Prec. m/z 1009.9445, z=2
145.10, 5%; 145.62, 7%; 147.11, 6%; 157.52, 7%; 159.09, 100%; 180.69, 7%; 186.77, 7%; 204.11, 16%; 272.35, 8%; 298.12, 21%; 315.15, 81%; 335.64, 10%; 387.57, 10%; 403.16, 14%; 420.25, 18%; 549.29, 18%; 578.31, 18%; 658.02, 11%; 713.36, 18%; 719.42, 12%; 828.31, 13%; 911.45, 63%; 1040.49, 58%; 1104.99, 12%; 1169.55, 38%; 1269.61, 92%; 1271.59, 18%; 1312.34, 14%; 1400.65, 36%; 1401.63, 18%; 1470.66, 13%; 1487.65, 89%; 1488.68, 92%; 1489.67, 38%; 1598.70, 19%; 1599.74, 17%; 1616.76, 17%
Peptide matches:
#1 SEWQSMTQESFQESSVK isolated at M+1, 85%
Intensity explained: 58%
Protein: SUN domain-containing protein 2 (SUN2, Q9UH99)
Residues: 393-409
Protein's organism: Homo sapiens
Order not fixed by the main ion series: S1-W3, T7-Q8, S10-Q12, S14-V16
Annotation: 147.11 is y1, 159.09 is W immonium, 315.15 is internal-WQ, 403.16 is b3, 420.25 is y4, 549.29 is y5, 911.45 is y8, 1040.49 is y9, 1269.61 is y11, 1400.65 is y12, 1470.66 is y13-NH3, 1487.65 is y13, 1598.70 is y14-NH3

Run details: Source organism: Homo sapiens. Sample conditions: strain: U2OS; extract: His10-SUMO-2 conjugate purification (denaturing). Digestion protease: trypsin. The peptide ions were fragmented by HCD.